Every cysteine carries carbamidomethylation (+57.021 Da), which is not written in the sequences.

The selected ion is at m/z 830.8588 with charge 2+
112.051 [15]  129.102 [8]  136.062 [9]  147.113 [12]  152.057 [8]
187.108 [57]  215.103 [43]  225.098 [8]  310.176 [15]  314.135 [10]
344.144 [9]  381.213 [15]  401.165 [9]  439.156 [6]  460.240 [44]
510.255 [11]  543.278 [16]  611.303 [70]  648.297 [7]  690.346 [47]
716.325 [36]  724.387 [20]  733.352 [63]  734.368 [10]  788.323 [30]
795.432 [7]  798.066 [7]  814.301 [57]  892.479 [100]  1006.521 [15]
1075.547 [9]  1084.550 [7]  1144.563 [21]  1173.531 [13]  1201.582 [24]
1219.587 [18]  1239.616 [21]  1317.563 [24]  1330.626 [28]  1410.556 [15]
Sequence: DVEGSS(ph)NPAITEAYK
Match probability: 90%
Alternatives: DVEGS(ph)SNPAITEAYK, 5%
Mods: phosphorylation on S6
Formula: C67H106N17O30P
Share of listed intensity explained: 48%
Backbone bonds with an ion: 13 of 14
Precursor neutral mass: 1659.703 Da
Matched peaks under the best match: 129.102 y1-H2O; 147.113 y1; 187.108 a2; 215.103 b2; 310.176 y2; 344.144 b3; 381.213 y3; 401.165 b4; 510.255 y4; 611.303 y5; 724.387 y6; 795.432 y7; 892.479 y8; 1006.521 y9; 1075.547 y10-H3PO4; 1173.531 y10; 1219.587 y12-H3PO4; 1317.563 y12

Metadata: The material is from Exaiptasia diaphana. The sample: material: whole anemones; extract: TiO2 phosphopeptide enrichment after high pH fractionation. The protease used was trypsin. Note that fragments of known charge are reported as if singly charged.